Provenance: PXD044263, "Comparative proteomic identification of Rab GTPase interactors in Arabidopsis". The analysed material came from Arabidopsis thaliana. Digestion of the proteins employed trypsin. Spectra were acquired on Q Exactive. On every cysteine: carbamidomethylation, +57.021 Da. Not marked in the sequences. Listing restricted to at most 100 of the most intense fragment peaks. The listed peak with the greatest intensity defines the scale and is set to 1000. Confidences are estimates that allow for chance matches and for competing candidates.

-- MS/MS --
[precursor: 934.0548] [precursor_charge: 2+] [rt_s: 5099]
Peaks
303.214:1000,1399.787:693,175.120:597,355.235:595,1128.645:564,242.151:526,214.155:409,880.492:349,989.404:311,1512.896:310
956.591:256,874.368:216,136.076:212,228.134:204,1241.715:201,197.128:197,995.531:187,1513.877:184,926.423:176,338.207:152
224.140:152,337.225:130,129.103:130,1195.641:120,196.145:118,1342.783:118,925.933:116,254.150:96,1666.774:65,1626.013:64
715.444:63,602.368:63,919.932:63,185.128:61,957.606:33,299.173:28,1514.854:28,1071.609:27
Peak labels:
* 175.12 = y1
* 185.13 = int. LA
* 214.16 = a2
* 224.14 = b2-18
* 242.15 = b2
* 303.21 = y2
* 337.23 = b3-18
* 338.21 = b3-17
* 355.24 = b3
* 602.37 = y5
* 715.44 = y6
* 956.59 = y8
* 1071.61 = y9
* 1128.65 = y10
* 1241.72 = y11
* 1342.78 = y12
* 1399.79 = y13
* 1512.90 = y14
Match: QLLIGTIGDQILALDKR [very high, 99%]
Chemical formula: C83H147N23O25; Matched intensity: 67%; Backbone bonds with an ion: 12 of 16; Precursor neutral mass: 1866.095 Da; Residues the ladder does not order: Q1-L2, Q10-I11, A13-D15